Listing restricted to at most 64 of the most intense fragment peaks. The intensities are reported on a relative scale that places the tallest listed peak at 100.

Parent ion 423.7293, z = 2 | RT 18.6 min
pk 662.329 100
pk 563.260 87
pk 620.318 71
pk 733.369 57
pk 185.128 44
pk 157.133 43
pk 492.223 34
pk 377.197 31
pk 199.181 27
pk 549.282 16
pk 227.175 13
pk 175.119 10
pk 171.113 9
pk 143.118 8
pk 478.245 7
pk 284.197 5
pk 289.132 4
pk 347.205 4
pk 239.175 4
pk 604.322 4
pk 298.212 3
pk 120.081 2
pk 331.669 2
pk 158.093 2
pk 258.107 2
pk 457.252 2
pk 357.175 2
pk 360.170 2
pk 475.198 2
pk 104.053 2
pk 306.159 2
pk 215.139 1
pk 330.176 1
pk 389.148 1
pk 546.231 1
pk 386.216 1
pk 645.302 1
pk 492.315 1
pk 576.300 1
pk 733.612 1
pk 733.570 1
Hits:
1. LAVADAMR, probability 0.99
Modified residues: none | Monoisotopic mass: 845.4429 Da | Intensity explained: 74% | Bonds covered: 7 of 7 | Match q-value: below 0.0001 | Source protein: Dihydrolipoamide acetyltransferase component of pyruvate dehydrogenase complex (Amuc_0885, B2UQI3) | Protein positions: 216-223 | Protein's organism: Akkermansia muciniphila | Neutral mass: 845.444 Da
What each peak is:
pk 662.329 100 = y6
pk 563.260 87 = y5
pk 620.318 71 = unknown
pk 733.369 57 = y7
pk 185.128 44 = b2
pk 157.133 43 = a2
pk 492.223 34 = y4
pk 377.197 31 = y3
pk 199.181 27 = unknown
pk 549.282 16 = unknown
pk 227.175 13 = unknown
pk 175.119 10 = y1
pk 171.113 9 = int. AV
pk 143.118 8 = int. AV-CO
pk 478.245 7 = unknown
pk 284.197 5 = b3
pk 289.132 4 = y2-NH3
pk 347.205 4 = unknown
pk 239.175 4 = unknown
pk 604.322 4 = unknown
pk 298.212 3 = unknown
pk 120.081 2 = unknown
pk 331.669 2 = y6++
pk 158.093 2 = y1-NH3
pk 258.107 2 = int. ADA
pk 457.252 2 = unknown
pk 357.175 2 = int. AVAD
pk 360.170 2 = y3-NH3
pk 475.198 2 = y4-NH3
pk 104.053 2 = imm M
pk 306.159 2 = y2
pk 215.139 1 = unknown
pk 330.176 1 = unknown
pk 389.148 1 = int. ADAM
pk 546.231 1 = y5-NH3
pk 386.216 1 = unknown
pk 645.302 1 = y6-NH3
pk 492.315 1 = unknown
pk 576.300 1 = unknown
pk 733.612 1 = unknown
pk 733.570 1 = unknown
Probably mixed in: LLAAMTAR [z=2] - 227.175 b2, 298.212 b3, 347.205 y3, 478.245 y4, 549.282 y5, 620.318 y6

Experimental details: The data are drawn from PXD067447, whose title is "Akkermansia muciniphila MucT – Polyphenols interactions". Source species: Akkermansia muciniphila ATCC BAA-835. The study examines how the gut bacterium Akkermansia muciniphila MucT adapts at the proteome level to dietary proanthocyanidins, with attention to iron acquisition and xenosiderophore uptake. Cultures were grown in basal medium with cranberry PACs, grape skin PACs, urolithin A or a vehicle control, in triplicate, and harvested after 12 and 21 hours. The sample: strain: MucT (ATCC BAA-835); material: cells; medium: basal medium; treatment: vehicle control; time: 21 h. Cleaved with trypsin. Measured on Orbitrap Exploris 480 (HCD).